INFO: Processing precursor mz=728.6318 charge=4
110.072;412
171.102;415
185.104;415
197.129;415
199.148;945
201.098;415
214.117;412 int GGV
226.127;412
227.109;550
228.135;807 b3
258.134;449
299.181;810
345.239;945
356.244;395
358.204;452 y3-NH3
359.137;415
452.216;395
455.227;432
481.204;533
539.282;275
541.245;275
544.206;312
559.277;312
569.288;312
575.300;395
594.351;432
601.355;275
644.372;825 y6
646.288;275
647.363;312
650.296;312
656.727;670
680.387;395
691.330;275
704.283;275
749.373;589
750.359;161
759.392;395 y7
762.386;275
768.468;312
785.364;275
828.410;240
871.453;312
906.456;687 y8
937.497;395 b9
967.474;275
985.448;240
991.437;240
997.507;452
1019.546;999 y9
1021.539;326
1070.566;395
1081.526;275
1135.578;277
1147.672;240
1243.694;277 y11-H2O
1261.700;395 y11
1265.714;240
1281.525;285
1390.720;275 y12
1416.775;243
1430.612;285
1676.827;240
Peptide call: IGGVLPDRELADSTPENKLFDATPTVR
Probability correct: 0.90
Modifications: none
Formula: C127H207N35O43
Error: -3.6 ppm
Bond coverage: 8 of 26
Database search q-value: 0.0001
Organism: Corynebacterium glutamicum
Residues whose order the peaks leave open: I1-G3, V4-E9, L10-P15, N17-K18, A22-R27

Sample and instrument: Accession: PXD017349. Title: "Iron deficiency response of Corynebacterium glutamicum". The sample material stems from Corynebacterium glutamicum ATCC 13032. The sample: strain: ATCC 13032; genotype: wild type; material: cells; medium: glucose minimal medium; time: late exponential phase; treatment: regular iron; dose: 36 µM iron. Digested with trypsin. The peptides were measured on TripleTOF 6600.